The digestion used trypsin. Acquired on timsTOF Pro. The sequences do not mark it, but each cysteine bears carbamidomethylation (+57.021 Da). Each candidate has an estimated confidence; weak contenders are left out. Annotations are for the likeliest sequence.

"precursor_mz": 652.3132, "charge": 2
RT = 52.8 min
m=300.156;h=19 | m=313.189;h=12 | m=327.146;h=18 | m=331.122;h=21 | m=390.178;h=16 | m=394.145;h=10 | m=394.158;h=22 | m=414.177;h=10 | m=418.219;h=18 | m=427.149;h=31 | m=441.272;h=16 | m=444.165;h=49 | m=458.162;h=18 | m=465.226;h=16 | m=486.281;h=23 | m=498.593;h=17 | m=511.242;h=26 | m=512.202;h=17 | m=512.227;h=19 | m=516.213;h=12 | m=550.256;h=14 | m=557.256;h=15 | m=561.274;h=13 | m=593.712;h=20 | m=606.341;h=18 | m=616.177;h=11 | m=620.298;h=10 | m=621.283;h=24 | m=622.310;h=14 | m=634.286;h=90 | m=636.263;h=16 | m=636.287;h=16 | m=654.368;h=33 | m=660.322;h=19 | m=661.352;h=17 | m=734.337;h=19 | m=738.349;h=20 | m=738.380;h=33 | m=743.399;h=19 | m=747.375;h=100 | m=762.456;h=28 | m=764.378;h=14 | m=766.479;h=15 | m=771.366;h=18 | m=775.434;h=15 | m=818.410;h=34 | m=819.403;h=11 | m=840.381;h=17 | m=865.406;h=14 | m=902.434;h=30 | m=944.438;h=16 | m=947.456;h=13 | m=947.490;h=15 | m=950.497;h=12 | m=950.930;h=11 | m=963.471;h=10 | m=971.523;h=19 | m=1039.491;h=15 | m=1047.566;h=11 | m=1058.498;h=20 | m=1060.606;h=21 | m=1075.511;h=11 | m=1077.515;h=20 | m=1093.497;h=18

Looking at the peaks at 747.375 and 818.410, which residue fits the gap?
The interval measures 71.035 and matches alanine (A), residue mass 71.037.

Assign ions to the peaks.
418.219  y3 +GWR
634.286  y5 +TD
747.375  y6 +I
818.410  y7 +A
1075.511  y9 +EQ
557.256  b5
516.213  y4-NH3
465.226  y8-NH3²⁺
1058.498  y9-NH3

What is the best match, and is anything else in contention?
DLEQAITDGWR - near certain

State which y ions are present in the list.
y3, y5, y6, y7 and y9.